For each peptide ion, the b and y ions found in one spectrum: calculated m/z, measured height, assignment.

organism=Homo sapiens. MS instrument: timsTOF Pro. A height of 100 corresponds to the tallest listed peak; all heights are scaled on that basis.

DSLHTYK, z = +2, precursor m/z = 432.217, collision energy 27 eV
310.176 95 y2
411.224 59 y3
453.209 99 b4
548.283 99 y4
554.257 87 b5
661.367 100 y5
717.320 19 b6
748.399 96 y6

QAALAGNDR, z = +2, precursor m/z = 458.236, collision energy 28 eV
384.224 31 b4
461.210 47 y4
532.247 100 y5
645.331 63 y6
716.369 78 y7
787.406 56 y8

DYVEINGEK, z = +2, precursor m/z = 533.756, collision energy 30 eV
276.155 70 y2
279.098 62 b2
333.177 93 y3
378.166 43 b3
447.220 94 y4
507.209 54 b4
560.304 71 y5
689.346 100 y6
734.336 52 b6
788.415 85 y7
920.400 35 b8
951.478 45 y8

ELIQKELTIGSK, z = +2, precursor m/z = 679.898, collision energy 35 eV
291.166 69 y3
356.218 100 b3
404.250 24 y4
618.382 73 y6
747.425 88 y7
875.520 63 y8
955.546 34 b8

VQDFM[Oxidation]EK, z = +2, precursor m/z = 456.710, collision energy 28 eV
228.134 32 b2
276.155 69 y2
423.191 100 y3
570.259 65 y4
685.286 71 y5
813.345 55 y6

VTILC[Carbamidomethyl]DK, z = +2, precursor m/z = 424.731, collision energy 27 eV
422.170 67 y3
535.254 100 y4
587.322 71 b5
648.339 59 y5
749.386 36 y6

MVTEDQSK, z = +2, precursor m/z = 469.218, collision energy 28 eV
362.203 20 y3
477.230 28 y4
606.273 51 y5
707.321 100 y6
806.389 41 y7

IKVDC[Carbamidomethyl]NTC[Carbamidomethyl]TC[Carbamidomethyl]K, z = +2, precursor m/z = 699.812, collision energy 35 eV
242.186 100 b2
307.143 33 y2
341.255 29 b3
408.191 28 y3
456.282 35 b4
568.222 53 y4
616.312 16 b5
669.269 55 y5
730.355 26 b6
783.312 22 y6
831.403 39 b7
943.343 34 y7
991.434 27 b8
1058.370 83 y8
1092.481 42 b9
1157.438 72 y9
1252.512 44 b10
1285.533 15 y10

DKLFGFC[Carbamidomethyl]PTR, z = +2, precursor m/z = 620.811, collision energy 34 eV
276.167 19 y2
357.213 10 b3
504.282 8 b4
680.318 7 y5
737.340 60 y6
884.408 26 y7
965.455 100 b8

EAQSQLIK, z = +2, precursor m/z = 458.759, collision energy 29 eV
260.197 87 y2
373.281 99 y3
416.178 100 b4
588.372 74 y5
716.430 62 y6
787.467 54 y7